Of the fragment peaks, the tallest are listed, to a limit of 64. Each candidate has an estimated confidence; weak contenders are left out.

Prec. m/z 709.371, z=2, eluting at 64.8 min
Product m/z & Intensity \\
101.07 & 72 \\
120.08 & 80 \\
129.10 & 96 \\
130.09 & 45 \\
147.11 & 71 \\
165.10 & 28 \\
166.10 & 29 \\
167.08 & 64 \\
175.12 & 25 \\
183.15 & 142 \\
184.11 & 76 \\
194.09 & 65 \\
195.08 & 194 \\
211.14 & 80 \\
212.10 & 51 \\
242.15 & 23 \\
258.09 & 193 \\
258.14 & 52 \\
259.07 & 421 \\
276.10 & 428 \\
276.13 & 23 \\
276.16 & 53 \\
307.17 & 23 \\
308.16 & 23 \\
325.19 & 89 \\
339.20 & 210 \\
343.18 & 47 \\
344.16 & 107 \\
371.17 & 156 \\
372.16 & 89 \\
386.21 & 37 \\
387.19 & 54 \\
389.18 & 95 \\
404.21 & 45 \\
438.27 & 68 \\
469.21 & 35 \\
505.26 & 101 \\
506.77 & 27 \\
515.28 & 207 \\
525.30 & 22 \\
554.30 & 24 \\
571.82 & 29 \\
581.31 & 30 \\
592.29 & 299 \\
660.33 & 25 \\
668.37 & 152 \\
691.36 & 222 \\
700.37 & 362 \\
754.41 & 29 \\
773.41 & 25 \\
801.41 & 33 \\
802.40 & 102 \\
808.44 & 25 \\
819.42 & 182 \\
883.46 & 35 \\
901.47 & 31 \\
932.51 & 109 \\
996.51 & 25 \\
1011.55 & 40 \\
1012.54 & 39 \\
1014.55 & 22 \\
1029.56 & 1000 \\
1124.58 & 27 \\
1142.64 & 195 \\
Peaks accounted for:
147.11  y1
276.16  y2
404.21  y3
505.26  y4
592.29  y5
691.36  y6
819.42  y7
932.51  y8
1029.56  y9
515.28  y9^2
1142.64  y10
571.82  y10^2
276.10  b2
389.18  b3
129.10  y1-H2O
130.09  y1-NH3
386.21  y3-H2O
387.19  y3-NH3
801.41  y7-H2O
802.40  y7-NH3
1011.55  y9-H2O
1012.54  y9-NH3
506.77  y9-NH3^2
212.10  b2-CH4SO
258.09  b2-H2O
259.07  b2-NH3
325.19  b3-CH4SO
371.17  b3-H2O
372.16  b3-NH3
469.21  b4-NH3
581.31  b5-H2O
808.44  b7-H2O
996.51  b9-H2O
1124.58  b10-H2O
101.07  a1
700.37  precursor-H2O^2
183.15  internal IP-CO
211.14  internal IP
242.15  internal LQ
339.20  internal PLQ
438.27  internal PLQV
525.30  internal PLQVS
Proposed peptide: QM(ox)IPLQVSTQEK
How sure: very high, 99%
Formula: C60H104N16O21S; Theoretical neutral mass: 1416.7283 Da; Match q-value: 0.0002; Protein: Solute carrier family 22 member 6 (Slc22a6, Q8VC69); Location: 531-542; Observed mass: 1416.727 Da; Order not fixed by the main ion series: Q1-M2

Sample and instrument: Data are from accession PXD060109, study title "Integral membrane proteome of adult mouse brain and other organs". Origin (species): Mus musculus. Recorded for this sample: genotype: wild type; material: kidney; extract: integral membrane fraction (carbonate-extracted); time: adult. Cleavage enzyme: trypsin.